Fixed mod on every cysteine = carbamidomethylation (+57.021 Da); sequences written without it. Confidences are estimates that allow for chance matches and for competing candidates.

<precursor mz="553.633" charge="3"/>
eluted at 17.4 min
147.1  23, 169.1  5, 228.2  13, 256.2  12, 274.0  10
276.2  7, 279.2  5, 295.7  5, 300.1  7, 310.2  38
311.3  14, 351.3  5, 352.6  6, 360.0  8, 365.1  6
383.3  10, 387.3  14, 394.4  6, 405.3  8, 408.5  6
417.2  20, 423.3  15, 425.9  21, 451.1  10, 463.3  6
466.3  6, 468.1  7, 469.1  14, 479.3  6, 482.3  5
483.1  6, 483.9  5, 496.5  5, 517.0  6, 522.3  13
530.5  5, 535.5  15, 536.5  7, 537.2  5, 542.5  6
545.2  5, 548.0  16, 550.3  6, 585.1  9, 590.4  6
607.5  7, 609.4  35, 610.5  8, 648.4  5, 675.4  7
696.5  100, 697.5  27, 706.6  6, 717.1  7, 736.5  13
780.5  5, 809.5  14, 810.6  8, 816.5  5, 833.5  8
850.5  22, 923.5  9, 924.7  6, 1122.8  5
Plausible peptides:
1) VKHNQENLSSVLYK	low, 50%
2) VKHNQENISSVLYK	low, 50%
I/L variants: identical fragment masses.
Peak labels under the best match: 147.1 y1 | 228.2 b2 | 310.2 y2 | 423.3 y3 | 425.9 b7++ | 479.3 b4 | 482.3 b8++ | 522.3 y4 | 548.0 p-H2O+++ | 590.4 b5-NH3 | 607.5 b5 | 609.4 y5 | 610.5 y5 M+1 | 675.4 b12++ | 696.5 y6 | 697.5 y6 M+1 | 736.5 b6 | 780.5 y13++ | 809.5 y7 | 810.6 y7 M+1 | 850.5 b7 | 923.5 y8 | 924.7 y8 M+1

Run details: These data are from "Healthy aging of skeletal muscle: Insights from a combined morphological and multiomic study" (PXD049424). The sample is from Homo sapiens. Cryosections lysed in SDS buffer with sonication, reduced (TCEP), alkylated (IAA), S-Trap trypsin digestion; nano-LC C18 120 min gradient, DIA acquisition on Orbitrap with iRT standards; MaxQuant library-based LFQ. Conditions of this sample: material: skeletal muscle biopsy; clinical group: healthy (no neuromuscular disorder); extract: whole tissue protein lysate, tryptic digest. The peptides result from digestion with trypsin. These are HCD spectra acquired on Orbitrap Fusion Lumos. MS2 resolution: low (0.5 m/z tolerance).